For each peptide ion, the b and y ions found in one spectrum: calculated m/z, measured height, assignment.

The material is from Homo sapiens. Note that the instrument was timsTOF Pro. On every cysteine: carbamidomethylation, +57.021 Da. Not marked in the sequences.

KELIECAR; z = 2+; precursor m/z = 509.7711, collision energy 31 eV
258.145	527	b2
371.229	565	b3
406.187	516	y3
484.313	250	b4
535.229	407	y4
613.356	510	b5
648.313	380	y5
761.397	581	y6
890.440	999	y7

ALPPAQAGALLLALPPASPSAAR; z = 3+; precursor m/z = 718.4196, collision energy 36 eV
379.234	48	b4
427.230	526	y9^2
501.278	356	y5
578.330	345	b6
588.310	755	y6
649.367	287	b7
706.388	526	b8
724.435	999	y15^2
756.400	393	y8
777.425	319	b9
853.453	733	y9
890.509	414	b10
966.537	425	y10
1003.594	361	b11
1037.574	260	y11

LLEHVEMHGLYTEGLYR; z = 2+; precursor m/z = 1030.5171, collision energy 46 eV
338.182	559	y2
493.277	999	b4
637.330	480	y5
721.388	447	b6
738.378	237	y6
1071.547	480	y9
1208.606	532	y10
1423.704	250	b12

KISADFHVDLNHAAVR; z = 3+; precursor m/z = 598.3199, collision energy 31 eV
400.208	974	b7^2
416.262	512	y4
448.241	768	y8^2
515.282	322	b5
553.320	603	y5
566.305	925	y10^2
639.839	908	y11^2
662.351	553	b6
667.363	702	y6
689.349	966	b12^2
697.352	619	y12^2
776.387	793	y14^2
780.448	949	y7
799.410	999	b7
832.929	751	y15^2
895.474	759	y8
898.478	471	b8
994.543	479	y9

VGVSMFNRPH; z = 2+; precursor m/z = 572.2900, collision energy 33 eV
253.130	646	y2
343.198	591	b4
409.231	659	y3
523.274	401	y4
670.342	632	y5
801.382	537	y6
888.414	999	y7
987.483	394	y8
1044.504	455	y9

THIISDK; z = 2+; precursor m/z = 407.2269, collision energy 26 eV
239.114	656	b2
262.140	493	y2
349.172	502	y3
352.198	563	b3
462.256	999	y4
465.282	453	b4
552.314	383	b5
575.340	612	y5
667.341	282	b6
712.399	317	y6